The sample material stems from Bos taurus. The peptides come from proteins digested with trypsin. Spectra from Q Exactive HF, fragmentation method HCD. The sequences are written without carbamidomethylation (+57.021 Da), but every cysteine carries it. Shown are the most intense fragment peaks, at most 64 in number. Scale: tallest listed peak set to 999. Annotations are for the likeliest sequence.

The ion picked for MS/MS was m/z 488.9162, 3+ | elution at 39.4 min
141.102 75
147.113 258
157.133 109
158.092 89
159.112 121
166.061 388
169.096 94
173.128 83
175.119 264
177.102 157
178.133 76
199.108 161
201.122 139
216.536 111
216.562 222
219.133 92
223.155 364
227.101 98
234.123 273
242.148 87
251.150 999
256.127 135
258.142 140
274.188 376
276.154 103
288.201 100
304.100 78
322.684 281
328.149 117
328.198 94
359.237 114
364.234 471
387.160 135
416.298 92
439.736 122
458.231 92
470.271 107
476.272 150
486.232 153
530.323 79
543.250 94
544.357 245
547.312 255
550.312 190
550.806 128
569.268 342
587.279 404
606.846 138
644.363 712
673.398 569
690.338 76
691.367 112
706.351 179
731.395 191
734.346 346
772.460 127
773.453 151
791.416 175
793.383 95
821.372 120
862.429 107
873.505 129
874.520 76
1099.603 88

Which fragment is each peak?
147.113 (y1); 256.127 (SPA internal); 258.142 (y2-H2O); 276.154 (y2); 322.684 (y6^2); 387.160 (b3); 439.736 (y8^2); 476.272 (y4); 486.232 (b4); 547.312 (y5); 569.268 (b5-H2O); 587.279 (b5); 644.363 (y6); 706.351 (a6); 731.395 (y7); 734.346 (b6); 793.383 (a7); 821.372 (b7)

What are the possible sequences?
DRDVTFSPASIEK, 99%
Probably mixed in: IHLPETVEQLRK [z=3] - 251.150 (b2); 364.234 (b3); 416.298 (y3); 544.357 (y4); 673.398 (y5)